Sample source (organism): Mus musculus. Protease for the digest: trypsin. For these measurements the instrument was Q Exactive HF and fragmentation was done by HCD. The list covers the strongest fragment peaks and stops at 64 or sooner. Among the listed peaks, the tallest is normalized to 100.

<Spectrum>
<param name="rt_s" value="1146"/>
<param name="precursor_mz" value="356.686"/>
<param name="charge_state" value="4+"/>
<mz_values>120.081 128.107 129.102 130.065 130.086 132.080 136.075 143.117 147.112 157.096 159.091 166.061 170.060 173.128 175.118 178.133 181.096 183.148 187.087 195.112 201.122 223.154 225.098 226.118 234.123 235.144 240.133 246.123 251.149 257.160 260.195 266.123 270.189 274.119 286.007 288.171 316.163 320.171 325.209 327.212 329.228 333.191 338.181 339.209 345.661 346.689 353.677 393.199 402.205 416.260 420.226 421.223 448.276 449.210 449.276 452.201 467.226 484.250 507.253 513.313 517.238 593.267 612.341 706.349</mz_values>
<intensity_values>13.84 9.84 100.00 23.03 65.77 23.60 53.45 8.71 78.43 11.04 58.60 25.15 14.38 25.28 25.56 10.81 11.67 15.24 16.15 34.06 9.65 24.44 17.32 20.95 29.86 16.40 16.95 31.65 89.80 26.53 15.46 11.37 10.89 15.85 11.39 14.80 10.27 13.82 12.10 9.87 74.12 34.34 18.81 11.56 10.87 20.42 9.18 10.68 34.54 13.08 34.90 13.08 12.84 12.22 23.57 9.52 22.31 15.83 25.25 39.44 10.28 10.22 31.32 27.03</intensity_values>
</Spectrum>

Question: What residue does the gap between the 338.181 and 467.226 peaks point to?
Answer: The interval measures 129.045 and matches glutamate (E), residue mass 129.043.

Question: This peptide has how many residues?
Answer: Length: 12 residues.

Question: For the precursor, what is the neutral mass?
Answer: First m/z − 1.00728, then × 4: 1422.715 Da.

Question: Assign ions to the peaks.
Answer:
147.11 → y1 +K
333.19 → y2 +W
420.23 → y3 +S
507.25 → y4 +S
251.15 → b2 +LH
338.18 → b3 +S
467.23 → b4 +E
346.69 → b6²⁺ +KP
129.10 → y1-H2O
130.09 → y1-NH3
316.16 → y2-NH3
320.17 → b3-H2O
449.21 → b4-H2O
402.21 → b7-NH3²⁺
223.15 → a2
159.09 → W immonium

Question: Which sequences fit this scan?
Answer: {"LHSEKPQPSSWK": 0.99}